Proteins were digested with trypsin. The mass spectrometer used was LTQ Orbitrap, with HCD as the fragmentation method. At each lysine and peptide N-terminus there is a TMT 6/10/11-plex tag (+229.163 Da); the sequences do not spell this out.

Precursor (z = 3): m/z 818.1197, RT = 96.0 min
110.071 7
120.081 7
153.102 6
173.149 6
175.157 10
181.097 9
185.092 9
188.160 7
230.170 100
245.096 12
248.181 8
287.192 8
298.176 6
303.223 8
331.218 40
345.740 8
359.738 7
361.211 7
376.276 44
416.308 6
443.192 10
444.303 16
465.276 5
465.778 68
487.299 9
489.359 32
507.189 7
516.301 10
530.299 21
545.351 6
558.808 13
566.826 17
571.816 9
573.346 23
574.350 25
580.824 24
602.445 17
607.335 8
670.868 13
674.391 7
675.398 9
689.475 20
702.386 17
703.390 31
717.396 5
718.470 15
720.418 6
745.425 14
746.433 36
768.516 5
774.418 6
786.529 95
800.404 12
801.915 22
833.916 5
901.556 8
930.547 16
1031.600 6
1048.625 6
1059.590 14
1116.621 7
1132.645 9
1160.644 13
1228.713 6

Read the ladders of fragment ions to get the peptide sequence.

Precursor at m/z 818.1197 and 3+, hence neutral mass 2451.337 Da.

y series | from C-terminus | start H2O + H+ (19.018):
y1 376.276: +357.258 = K(+229.16)
y2 489.359: +113.083 = L/I
y3 602.445: +113.086 = L/I
y4 689.475: +87.030 = S
y5 786.529: +97.054 = P
y6 901.556: +115.027 = D
y7 1048.625: +147.069 = F
Last y ion to whole peptide (MH+): 1403.72 = an unresolved gap

The b ions, taken from the N-terminus, build up from a proton (1.007):
b1 361.211: +360.204 = M with the terminal +229.16
b2 718.470: +357.259 = K(+229.16)
b4 930.547: +212.077 = possibly D + P
b5 1059.590: +129.043 = E
b6 1160.644: +101.054 = T

The complement of y 1048.625 lies 244.08 from b 1160.644: possibly D + E, or M(+15.99) + P

Combined: MK[212.077 Da]ET[244.08 Da]FDPSLLK. These steps give only the mass of each gap. Read L as L or I.

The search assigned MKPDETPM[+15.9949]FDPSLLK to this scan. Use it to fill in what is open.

Gap 212.077 -> PD (212.080)
Gap 244.08 -> PM[+15.9949] (244.088)
Whole peptide: calculated 2451.336 Da, measured 2451.337.

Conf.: 0.99
Identified fragments: 376.28 [y1] | 489.36 [y2] | 602.45 [y3] | 689.48 [y4] | 786.53 [y5] | 901.56 [y6] | 1048.63 [y7] | 361.21 [b1] | 718.47 [b2] | 359.74 [b2++] | 930.55 [b4] | 465.78 [b4++] | 1059.59 [b5] | 530.30 [b5++] | 1160.64 [b6] | 580.82 [b6++] | 833.92 [b10++] | 768.52 [y5-H2O] | 1031.60 [y7-NH3] | 516.30 [y7-NH3++] | 1228.71 [y9-CH4SO] | 571.82 [b6-H2O++] | 1132.65 [a6] | 185.09 [int(PS)] | 245.10 [int(PM[+15.9949])] | 298.18 [int(PSL)] | 507.19 [int(PM[+15.9949]FD)] | 120.08 [F immonium] | 230.17 [tag ion]